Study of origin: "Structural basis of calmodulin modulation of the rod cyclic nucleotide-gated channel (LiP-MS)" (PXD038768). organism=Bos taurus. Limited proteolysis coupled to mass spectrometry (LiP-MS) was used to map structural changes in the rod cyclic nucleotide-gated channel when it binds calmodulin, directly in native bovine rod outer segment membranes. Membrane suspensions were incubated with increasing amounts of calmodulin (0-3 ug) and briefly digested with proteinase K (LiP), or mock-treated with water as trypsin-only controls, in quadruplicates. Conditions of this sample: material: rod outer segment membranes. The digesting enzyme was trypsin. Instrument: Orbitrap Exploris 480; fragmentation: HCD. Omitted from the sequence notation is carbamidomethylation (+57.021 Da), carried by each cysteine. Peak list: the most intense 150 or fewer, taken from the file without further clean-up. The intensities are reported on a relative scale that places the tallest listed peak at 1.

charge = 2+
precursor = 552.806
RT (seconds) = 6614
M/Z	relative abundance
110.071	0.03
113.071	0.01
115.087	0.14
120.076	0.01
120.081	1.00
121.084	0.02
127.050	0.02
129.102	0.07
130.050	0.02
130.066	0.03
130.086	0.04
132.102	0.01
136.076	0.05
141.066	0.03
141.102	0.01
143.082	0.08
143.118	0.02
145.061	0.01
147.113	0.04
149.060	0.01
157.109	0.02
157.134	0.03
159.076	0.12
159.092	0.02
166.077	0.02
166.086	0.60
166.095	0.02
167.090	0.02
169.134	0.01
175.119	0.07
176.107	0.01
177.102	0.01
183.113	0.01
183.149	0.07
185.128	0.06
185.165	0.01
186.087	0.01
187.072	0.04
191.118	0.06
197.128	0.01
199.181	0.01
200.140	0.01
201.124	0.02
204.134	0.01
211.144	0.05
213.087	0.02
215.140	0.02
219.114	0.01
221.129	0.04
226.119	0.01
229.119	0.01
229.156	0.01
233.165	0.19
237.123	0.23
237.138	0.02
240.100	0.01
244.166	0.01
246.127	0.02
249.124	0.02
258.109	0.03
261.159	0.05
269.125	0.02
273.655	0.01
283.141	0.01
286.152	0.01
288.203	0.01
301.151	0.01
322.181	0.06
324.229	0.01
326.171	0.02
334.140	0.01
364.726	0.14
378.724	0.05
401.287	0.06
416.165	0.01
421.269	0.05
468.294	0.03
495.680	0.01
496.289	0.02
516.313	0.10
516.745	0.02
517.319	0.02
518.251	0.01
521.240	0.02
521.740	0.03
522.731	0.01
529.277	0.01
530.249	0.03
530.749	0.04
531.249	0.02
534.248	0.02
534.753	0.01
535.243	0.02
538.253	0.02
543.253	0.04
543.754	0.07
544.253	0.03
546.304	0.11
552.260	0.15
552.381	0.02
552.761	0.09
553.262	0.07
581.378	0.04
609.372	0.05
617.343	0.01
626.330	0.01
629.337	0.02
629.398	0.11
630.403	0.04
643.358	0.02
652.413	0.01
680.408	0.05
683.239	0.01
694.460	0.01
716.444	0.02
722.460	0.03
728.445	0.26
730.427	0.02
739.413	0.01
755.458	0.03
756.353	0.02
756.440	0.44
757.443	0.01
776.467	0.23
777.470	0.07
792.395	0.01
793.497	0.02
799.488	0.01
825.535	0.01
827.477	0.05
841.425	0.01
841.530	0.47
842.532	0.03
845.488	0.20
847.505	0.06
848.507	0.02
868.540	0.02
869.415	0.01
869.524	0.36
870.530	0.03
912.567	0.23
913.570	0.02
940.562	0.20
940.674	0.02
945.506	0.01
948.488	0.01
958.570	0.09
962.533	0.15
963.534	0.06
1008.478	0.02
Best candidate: AADAFLDLIR (98%)
PTMs: none; Elemental formula: C50H81N13O15; Theoretical neutral mass: 1103.5975 Da; Cleavages seen: 8 of 9; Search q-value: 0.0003; Protein: Excitatory amino acid transporter 1 (SLC1A3, P46411); Species: Bos taurus; Peptide ends: one end was not made by the enzyme
Marked peaks:
imm. F	120.081
y6	776.467
y8	962.533
a2	115.087
y5	629.398
y4	516.313
b2	143.082
y6+i	777.470
y1	175.119
y7	847.505
y3	401.287
y8+i	963.534
y5+i	630.403
b3	258.109
imm. F+i	121.084
y7+i	848.507
y4+i	517.319
y1-H2O	157.109
y2	288.203
y8-NH3	945.506
DAF internal	334.140
b3-H2O	240.100